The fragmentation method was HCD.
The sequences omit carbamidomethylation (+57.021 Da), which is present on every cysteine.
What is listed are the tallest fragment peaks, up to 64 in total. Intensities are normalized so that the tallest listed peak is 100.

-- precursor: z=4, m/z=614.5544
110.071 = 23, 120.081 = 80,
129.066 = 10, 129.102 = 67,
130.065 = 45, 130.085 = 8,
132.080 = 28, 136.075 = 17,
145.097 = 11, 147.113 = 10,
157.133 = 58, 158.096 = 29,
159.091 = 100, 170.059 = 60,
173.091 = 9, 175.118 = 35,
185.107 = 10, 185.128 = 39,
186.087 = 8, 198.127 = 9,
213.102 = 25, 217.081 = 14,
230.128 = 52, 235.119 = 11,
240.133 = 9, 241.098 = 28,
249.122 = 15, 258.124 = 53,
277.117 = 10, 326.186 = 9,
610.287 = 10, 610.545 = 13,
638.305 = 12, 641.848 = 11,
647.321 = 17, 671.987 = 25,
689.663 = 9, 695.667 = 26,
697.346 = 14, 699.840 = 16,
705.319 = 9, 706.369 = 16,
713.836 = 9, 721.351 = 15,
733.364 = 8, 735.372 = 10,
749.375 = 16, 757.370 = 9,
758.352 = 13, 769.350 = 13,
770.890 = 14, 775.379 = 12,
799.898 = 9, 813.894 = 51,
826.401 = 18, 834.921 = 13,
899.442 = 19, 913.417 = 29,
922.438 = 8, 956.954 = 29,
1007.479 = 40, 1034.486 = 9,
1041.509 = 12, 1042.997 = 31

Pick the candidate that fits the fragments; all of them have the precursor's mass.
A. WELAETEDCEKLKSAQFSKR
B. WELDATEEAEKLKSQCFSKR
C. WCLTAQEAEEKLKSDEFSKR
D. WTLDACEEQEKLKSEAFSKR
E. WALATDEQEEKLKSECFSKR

Choice E, WALATDEQEEKLKSECFSKR. How many b and y ions match? 1 for A, 2 for B, 1 for C, 2 for D and 17 for E.

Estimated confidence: 0.99
Assignments: 159.091: W immonium, 120.081: F immonium, 157.133: int(AL-CO), 258.124: b2, 230.128: a2, 1007.479: y16 2+, 185.128: int(AL), 175.118: y1, 1042.997: y17 2+, 913.417: y7, 956.954: y15 2+, 695.667: y17 3+, 671.987: y16 3+, 899.442: y14 2+, 706.369: y11 2+, 217.081: int(TD), 770.890: y12 2+, 697.346: y5, 834.921: y13 2+, 769.350: b7-H2O, 638.305: y15 3+, 1041.509: y8, 641.848: y10 2+, 145.097: int(AT-CO), 173.091: int(AT), 1034.486: y17-NH3 2+, 733.364: y18 3+